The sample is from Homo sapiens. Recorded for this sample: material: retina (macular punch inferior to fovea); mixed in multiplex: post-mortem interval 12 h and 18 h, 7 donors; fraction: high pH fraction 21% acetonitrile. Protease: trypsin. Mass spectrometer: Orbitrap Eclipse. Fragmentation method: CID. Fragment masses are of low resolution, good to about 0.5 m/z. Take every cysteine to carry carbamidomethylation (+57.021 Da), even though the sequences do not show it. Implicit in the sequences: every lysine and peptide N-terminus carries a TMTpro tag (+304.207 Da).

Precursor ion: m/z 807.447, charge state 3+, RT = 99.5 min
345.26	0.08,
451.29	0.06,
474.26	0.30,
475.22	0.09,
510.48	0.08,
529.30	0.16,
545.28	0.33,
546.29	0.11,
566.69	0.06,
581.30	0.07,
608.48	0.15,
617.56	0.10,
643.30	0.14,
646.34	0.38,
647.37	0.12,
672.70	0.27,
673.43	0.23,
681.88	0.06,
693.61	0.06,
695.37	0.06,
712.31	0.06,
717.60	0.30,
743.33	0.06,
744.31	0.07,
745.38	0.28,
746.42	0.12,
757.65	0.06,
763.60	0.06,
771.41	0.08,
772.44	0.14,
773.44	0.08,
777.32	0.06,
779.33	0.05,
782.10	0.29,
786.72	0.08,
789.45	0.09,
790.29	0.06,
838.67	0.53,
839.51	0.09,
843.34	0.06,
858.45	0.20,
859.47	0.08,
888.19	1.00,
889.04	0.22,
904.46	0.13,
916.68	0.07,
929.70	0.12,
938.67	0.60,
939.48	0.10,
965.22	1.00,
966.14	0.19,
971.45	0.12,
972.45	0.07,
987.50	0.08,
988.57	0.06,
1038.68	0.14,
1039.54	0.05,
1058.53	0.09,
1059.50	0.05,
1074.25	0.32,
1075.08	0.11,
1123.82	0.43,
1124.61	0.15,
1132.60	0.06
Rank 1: GAASSVLELTEAELVTAEAVR
Reliability: 0.90
Calculated monoisotopic mass: 2419.3131 Da
Explained intensity: 69%
Bonds covered: 13 of 20
Source protein: Cytosolic 10-formyltetrahydrofolate dehydrogenase (ALDH1L1, O75891)
Species: Homo sapiens
Residues whose order the peaks leave open: G1-V6, L7-L9
Fragment annotation:
345.26	0.08 y3,
451.29	0.06 none,
474.26	0.30 y4,
475.22	0.09 y4 M+1,
510.48	0.08 none,
529.30	0.16 none,
545.28	0.33 y5,
546.29	0.11 y5 M+1,
566.69	0.06 none,
581.30	0.07 none,
608.48	0.15 b10-H2O++,
617.56	0.10 b10++,
643.30	0.14 none,
646.34	0.38 y6,
647.37	0.12 y6 M+1,
672.70	0.27 none,
673.43	0.23 none,
681.88	0.06 b11++,
693.61	0.06 none,
695.37	0.06 none,
712.31	0.06 none,
717.60	0.30 b12++,
743.33	0.06 none,
744.31	0.07 none,
745.38	0.28 y7,
746.42	0.12 y7 M+1,
757.65	0.06 none,
763.60	0.06 none,
771.41	0.08 none,
772.44	0.14 none,
773.44	0.08 none,
777.32	0.06 b6,
779.33	0.05 none,
782.10	0.29 b13++,
786.72	0.08 none,
789.45	0.09 none,
790.29	0.06 none,
838.67	0.53 b14++,
839.51	0.09 none,
843.34	0.06 none,
858.45	0.20 y8,
859.47	0.08 y8 M+1,
888.19	1.00 b15++,
889.04	0.22 none,
904.46	0.13 none,
916.68	0.07 none,
929.70	0.12 b16-H2O++,
938.67	0.60 b16++,
939.48	0.10 none,
965.22	1.00 b17-H2O++,
966.14	0.19 none,
971.45	0.12 none,
972.45	0.07 none,
987.50	0.08 y9,
988.57	0.06 y9 M+1,
1038.68	0.14 b18++,
1039.54	0.05 none,
1058.53	0.09 y10,
1059.50	0.05 y10 M+1,
1074.25	0.32 b19++,
1075.08	0.11 none,
1123.82	0.43 b20++,
1124.61	0.15 none,
1132.60	0.06 b9